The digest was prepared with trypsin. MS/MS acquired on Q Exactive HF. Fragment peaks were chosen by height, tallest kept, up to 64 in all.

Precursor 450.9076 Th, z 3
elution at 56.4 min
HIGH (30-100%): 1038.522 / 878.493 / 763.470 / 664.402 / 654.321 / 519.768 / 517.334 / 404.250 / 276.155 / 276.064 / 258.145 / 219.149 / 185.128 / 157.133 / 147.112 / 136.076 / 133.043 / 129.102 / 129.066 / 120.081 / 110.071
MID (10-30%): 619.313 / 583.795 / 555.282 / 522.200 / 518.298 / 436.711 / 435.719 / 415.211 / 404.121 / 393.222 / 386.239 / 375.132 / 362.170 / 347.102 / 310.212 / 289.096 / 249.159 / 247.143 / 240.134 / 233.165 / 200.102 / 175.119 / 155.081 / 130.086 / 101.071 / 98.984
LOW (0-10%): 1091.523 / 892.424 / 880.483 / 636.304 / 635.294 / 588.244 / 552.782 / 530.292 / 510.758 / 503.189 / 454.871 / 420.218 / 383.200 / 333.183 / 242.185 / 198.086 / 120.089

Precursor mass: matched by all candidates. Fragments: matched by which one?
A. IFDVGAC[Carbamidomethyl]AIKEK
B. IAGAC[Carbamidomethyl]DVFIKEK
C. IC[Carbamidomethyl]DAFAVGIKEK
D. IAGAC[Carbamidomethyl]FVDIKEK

B
b and y ions matched to peaks: 5 for A, 14 for B, 5 for C and 11 for D.

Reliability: 99%
Assignments: y1 (147.112), y2 (276.155), y3 (404.250), y4 (517.334), y5 (664.402), y6 (763.470), y7 (878.493), y8 (1038.522), y8++ (519.768), y9++ (555.282), y10++ (583.795), y11++ (619.313), b2 (185.128), b6 (588.244), y1-H2O (129.102), y1-NH3 (130.086), y2-H2O (258.145), y3-H2O (386.239), y8-H2O++ (510.758), a2 (157.133), int. AG-CO (101.071), int. AG (129.066), int. AGA (200.102), int. VF-CO (219.149), int. IK (242.185), int. VF (247.143), int. C[Carbamidomethyl]D (276.064), int. GAC[Carbamidomethyl] (289.096), int. AC[Carbamidomethyl]D (347.102), int. DVF (362.170), int. C[Carbamidomethyl]DV (375.132), int. GAC[Carbamidomethyl]D (404.121), int. FIKE (518.298), int. C[Carbamidomethyl]DVF (522.200), imm. F (120.081), imm. C(cam) (133.043)